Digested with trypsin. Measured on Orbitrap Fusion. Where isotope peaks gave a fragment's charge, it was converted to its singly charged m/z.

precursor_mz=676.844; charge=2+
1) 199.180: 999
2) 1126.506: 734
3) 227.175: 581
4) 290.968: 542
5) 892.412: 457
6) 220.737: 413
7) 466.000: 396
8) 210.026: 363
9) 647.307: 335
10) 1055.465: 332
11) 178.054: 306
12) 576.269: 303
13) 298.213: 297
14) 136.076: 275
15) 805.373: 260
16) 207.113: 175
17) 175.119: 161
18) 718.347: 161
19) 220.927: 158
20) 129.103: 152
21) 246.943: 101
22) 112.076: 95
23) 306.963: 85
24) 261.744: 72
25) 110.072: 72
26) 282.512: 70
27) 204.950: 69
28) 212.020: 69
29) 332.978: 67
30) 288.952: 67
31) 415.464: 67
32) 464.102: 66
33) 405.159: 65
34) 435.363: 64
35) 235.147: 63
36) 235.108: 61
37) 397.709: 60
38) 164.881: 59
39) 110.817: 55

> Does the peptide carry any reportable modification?
No.

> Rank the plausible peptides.
LIAYSSAAGGASER, 0.99

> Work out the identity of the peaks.
- Y immonium, 136.076
- y1, 175.119
- a2, 199.180
- int(AY-CO), 207.113
- b2, 227.175
- int(AY), 235.108
- b3, 298.213
- y6, 576.269
- y7, 647.307
- y8, 718.347
- y9, 805.373
- y10, 892.412
- y11, 1055.465
- y12, 1126.506